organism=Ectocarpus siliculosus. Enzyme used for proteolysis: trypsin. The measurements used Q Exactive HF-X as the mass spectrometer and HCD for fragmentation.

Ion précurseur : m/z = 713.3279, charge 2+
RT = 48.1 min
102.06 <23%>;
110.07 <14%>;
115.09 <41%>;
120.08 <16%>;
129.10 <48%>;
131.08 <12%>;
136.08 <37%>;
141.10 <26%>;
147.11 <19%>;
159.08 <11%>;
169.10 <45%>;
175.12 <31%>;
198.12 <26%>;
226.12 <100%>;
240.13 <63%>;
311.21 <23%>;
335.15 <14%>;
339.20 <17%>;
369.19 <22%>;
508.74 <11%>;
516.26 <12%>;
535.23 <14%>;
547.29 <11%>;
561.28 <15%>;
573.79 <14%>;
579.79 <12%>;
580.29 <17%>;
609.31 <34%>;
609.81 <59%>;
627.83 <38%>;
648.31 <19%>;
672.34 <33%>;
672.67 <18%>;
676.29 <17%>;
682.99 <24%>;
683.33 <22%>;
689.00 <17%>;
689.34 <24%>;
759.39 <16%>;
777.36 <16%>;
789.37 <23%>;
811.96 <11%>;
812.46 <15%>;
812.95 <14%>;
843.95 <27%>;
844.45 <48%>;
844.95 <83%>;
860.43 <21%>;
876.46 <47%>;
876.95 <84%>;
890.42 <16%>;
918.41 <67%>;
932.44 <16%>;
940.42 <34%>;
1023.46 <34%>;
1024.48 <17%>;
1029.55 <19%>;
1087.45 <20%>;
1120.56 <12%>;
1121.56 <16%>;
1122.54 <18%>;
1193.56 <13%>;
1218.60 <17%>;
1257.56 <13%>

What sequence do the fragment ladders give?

The 2+ precursor ion, m/z 713.3279, has neutral mass 1424.641 Da.

y series, read from the C-terminus, starting from water plus a proton (19.018):
y1 175.12: +156.10 = R
y2 335.15: +160.03 = C(+57.02)
y4 535.23: +200.08 = maybe A + E; order not shown
y5 648.31: +113.08 = L/I
y6 777.36: +129.05 = E
y7 940.42: +163.06 = Y
y8 1087.45: +147.03 = M(+15.99)
y10 1257.56: +170.11 = maybe A + V, or G + L/I; order not shown
From the last y ion up to MH+: 168.09 = maybe A + P; order not shown

Series: b; read from: N-terminus; start: a proton (1.007):
b2 169.10: +168.09 = maybe A + P; order not shown
b3 240.13: +71.03 = A
b4 339.20: +99.07 = V

What the steps support is [168.09]AVM[Oxidation]YEL[200.08]C[Carbamidomethyl]R; they leave the rest open. Read L as L or I.

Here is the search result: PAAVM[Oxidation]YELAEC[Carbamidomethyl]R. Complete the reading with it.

The gap of 168.09 is PA, calculated 168.090.
The gap of 200.08 is AE, calculated 200.080.
The whole peptide comes to 1424.643 Da, against 1424.641 measured.

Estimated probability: 0.99
Matched peaks: 102.06 = imm E, 136.08 = imm Y, 141.10 = a2, 169.10 = b2, 175.12 = y1, 240.13 = b3, 311.21 = a4, 335.15 = y2, 339.20 = b4, 535.23 = y4, 648.31 = y5, 777.36 = y6, 940.42 = y7, 1023.46 = y8-CH4SO, 1087.45 = y8, 1193.56 = y10-CH4SO, 1257.56 = y10